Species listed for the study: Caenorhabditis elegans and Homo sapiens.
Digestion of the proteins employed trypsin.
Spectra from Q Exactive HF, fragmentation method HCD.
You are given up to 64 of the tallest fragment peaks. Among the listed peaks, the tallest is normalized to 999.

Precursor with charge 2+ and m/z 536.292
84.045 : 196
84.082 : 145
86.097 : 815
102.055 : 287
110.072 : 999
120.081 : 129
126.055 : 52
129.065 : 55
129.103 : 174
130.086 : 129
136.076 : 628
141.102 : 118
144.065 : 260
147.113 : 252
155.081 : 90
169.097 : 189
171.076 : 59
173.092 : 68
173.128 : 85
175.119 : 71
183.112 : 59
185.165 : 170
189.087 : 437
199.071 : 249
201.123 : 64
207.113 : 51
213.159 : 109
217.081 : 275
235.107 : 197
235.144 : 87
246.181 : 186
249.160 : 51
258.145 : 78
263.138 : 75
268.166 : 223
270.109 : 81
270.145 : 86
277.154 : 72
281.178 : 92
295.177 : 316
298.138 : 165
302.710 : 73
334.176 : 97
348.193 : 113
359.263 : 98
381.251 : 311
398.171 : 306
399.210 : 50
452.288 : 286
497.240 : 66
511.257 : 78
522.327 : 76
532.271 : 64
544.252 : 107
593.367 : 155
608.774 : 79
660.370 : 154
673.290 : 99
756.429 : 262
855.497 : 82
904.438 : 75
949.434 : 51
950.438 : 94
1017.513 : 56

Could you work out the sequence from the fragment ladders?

Since the precursor at m/z 536.292 has charge 2+, its neutral mass is 1070.569 Da.

For the y series, read from the C-terminus and start from water plus a proton (19.018):
y1 147.113: +128.095 = K
y2 246.181: +99.068 = V
y3 359.263: +113.082 = L/I
y4 522.327: +163.064 = Y
y5 593.367: +71.040 = A
y6 756.429: +163.062 = Y
y7 855.497: +99.068 = V
Delta mass, final y ion to intact peptide (MH+): 216.08 = a mass that would fit D + T, or E + S

Combined: [216.08]VYAYLVK. These steps give only the mass of each gap. Any L could be I.

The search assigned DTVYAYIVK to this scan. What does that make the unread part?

The gap of 216.08 is DT, calculated 216.075.
Total: 1070.565 Da calculated, 1070.569 Da from the precursor.

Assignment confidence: 99%
What each peak is: imm K-NH3 (84.082), imm L/I (86.097), y1-H2O (129.103), y1-NH3 (130.086), imm Y (136.076), y1 (147.113), a2 (189.087), b2-H2O (199.071), b2 (217.081), y2 (246.181), b3-H2O (298.138), internal VYA (334.176), internal AYI (348.193), y3 (359.263), internal YAY (398.171), internal VYAY (497.240), internal YAYI (511.257), y4 (522.327), y5 (593.367), y6 (756.429), y7 (855.497)